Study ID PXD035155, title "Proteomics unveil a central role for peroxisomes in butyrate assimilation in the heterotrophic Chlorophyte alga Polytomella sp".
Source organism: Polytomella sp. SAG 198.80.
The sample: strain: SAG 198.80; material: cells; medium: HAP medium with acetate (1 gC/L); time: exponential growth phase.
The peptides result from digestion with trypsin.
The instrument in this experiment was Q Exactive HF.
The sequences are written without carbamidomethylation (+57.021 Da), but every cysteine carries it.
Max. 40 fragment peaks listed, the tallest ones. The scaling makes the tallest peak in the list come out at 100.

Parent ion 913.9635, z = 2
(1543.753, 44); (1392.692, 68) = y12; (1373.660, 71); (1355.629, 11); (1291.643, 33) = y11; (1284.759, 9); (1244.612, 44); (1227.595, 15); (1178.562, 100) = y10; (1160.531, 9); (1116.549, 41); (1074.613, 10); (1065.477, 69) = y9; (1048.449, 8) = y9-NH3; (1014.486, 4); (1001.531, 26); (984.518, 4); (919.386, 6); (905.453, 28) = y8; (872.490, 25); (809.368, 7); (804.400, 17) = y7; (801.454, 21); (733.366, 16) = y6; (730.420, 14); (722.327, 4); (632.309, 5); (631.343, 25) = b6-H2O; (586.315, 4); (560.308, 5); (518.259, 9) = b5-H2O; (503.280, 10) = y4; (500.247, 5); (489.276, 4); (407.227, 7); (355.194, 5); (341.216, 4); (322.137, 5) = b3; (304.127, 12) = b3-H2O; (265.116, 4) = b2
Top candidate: YTGITILCTATEENIK, 99%
Mods: only the fixed ones
Chemical formula: C79H131N19O28S
Error: -0.4 ppm
Backbone bonds with an ion: 10 of 15
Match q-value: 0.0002
Order not fixed by the main ion series: Y1-T2, T11-E12, E13-K16